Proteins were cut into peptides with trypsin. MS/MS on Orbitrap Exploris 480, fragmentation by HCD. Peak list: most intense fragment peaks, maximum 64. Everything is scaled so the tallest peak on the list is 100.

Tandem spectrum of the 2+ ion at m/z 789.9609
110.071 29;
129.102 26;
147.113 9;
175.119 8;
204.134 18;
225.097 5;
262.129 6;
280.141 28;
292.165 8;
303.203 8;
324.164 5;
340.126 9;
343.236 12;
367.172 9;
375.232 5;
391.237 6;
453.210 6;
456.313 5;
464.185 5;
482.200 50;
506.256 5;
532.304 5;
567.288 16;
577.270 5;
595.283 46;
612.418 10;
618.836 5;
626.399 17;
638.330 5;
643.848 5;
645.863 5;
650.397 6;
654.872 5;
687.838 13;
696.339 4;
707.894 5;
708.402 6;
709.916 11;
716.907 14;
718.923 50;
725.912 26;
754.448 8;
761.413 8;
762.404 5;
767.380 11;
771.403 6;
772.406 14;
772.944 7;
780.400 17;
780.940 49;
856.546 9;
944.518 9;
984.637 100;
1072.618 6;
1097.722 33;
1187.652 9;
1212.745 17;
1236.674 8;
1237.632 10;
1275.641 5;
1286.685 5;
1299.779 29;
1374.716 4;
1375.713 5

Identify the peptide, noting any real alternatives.
AAHSDIPFKRLPVK - 99%

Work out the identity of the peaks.
ion	m/z
y8	984.637
y12++	718.923
b5	482.200
b6	595.283
y9	1097.722
immonium H	110.071
y11	1299.779
b3	280.141
y1-H2O	129.102
y10	1212.745
a6	567.288
b13++	716.907
y3	343.236
y12-H2O++	709.916
y5	612.418
b4	367.172
int(HSD)	340.126
y1	147.113
b11	1236.674
y13++	754.448
b3-H2O	262.129
int(HSDI)	453.210
y11++	650.397
b13-H2O++ iso1	708.402
b13-H2O++	707.894
b5-H2O	464.185
y4	456.313
b6-H2O	577.270
int(HS)	225.097

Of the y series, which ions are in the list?
y1, y3, y4, y5, y8, y9, y10, y11, y12 and y13.